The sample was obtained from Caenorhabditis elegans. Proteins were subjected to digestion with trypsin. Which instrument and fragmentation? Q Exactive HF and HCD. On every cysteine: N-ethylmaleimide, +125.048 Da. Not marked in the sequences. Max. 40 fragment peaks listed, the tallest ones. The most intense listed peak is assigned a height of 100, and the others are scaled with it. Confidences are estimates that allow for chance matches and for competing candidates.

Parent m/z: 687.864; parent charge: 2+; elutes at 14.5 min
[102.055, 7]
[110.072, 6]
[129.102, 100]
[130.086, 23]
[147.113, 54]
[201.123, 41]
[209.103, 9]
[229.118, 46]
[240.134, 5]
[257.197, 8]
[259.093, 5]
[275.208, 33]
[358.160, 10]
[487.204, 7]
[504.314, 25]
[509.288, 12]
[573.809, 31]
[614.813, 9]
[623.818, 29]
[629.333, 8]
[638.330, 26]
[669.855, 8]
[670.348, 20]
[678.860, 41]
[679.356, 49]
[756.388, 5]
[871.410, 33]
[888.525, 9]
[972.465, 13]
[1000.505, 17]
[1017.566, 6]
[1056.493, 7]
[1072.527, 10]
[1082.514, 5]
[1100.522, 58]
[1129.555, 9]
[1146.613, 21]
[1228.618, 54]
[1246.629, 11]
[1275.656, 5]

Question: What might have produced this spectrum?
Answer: {"VEEELRDTQKK": "99%"}

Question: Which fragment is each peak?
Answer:
  147.113 y1
  275.208 y2
  504.314 y4
  888.525 y7
  1017.566 y8
  509.288 y8^2+
  1146.613 y9
  573.809 y9^2+
  1275.656 y10
  638.330 y10^2+
  229.118 b2
  358.160 b3
  487.204 b4
  756.388 b6
  871.410 b7
  972.465 b8
  1100.522 b9
  1228.618 b10
  614.813 b10^2+
  129.102 y1-18
  130.086 y1-17
  257.197 y2-18
  1082.514 b9-18
  201.123 a2
  1072.527 a9
  678.860 p-18^2+
  679.356 p-17^2+
  259.093 int EE
  102.055 immonium E

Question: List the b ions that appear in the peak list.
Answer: b2, b3, b4, b6, b7, b8, b9 and b10.

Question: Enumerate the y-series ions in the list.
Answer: y1, y2, y4, y7, y8, y9 and y10.

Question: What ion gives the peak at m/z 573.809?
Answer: For m/z 573.809, the assignment is y9^2+: the last 9 residues (EELRDTQKK), charge 2+.

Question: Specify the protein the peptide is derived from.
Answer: Tropomyosin isoforms a/b/d/f (lev-11, Q22866), residues 39 to 49.